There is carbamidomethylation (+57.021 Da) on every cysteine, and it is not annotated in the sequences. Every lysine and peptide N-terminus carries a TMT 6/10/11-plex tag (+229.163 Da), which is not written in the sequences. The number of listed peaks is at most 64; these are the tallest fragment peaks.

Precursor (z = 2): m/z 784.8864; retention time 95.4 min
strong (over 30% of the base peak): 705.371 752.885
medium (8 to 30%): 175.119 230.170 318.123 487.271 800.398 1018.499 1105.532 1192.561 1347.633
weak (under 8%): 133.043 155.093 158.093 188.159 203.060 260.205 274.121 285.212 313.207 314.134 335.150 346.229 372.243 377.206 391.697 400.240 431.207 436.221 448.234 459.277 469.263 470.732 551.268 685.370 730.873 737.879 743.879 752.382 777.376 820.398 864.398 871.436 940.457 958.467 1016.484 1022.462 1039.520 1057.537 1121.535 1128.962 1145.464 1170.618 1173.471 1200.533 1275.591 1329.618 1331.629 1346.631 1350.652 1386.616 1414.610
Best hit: M(+15.99)SSPTDASVICR [0.99]
PTMs: oxidation on M1
Elemental formula: C60[13C]4H110N17[15N]O23S2
Calculated mass: 1567.7537 Da
Bonds covered: 9 of 11
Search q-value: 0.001
Species: Homo sapiens
Precursor neutral mass: 1567.758 Da
Assignments: 752.885 -> precursor-CH4SO++ | 705.371 -> y6 | 800.398 -> b6-CH4SO | 230.170 -> tag ion | 1192.561 -> y11 | 1105.532 -> y10 | 175.119 -> y1 | 487.271 -> b3-CH4SO | 1018.499 -> y9 | 318.123 -> y2-NH3 | 958.467 -> b8-CH4SO | 1057.537 -> b9-CH4SO | 431.207 -> y3-NH3 | 400.240 -> b2-CH4SO | 864.398 -> b6 | 377.206 -> b1 | 1170.618 -> b10-CH4SO | 871.436 -> b7-CH4SO | 820.398 -> y7 | 448.234 -> y3 | 335.150 -> y2 | 1121.535 -> b9 | 551.268 -> b3 | 1022.462 -> b8 | 685.370 -> b5-CH4SO | 158.093 -> y1-NH3 | 133.043 -> Imm-C(cam) | 314.134 -> PTD internal

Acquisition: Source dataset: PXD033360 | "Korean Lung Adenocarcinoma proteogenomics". The sample comes from Homo sapiens. Recorded for this sample: material: lung tissue; clinical group: never-smoker lung adenocarcinoma without EGFR or ALK alteration; extract: tryptic peptides, high-pH reversed-phase fraction, global proteome; fraction: 10. The protease used was trypsin. Mass spectrometer: Q Exactive. Fragmentation method: HCD.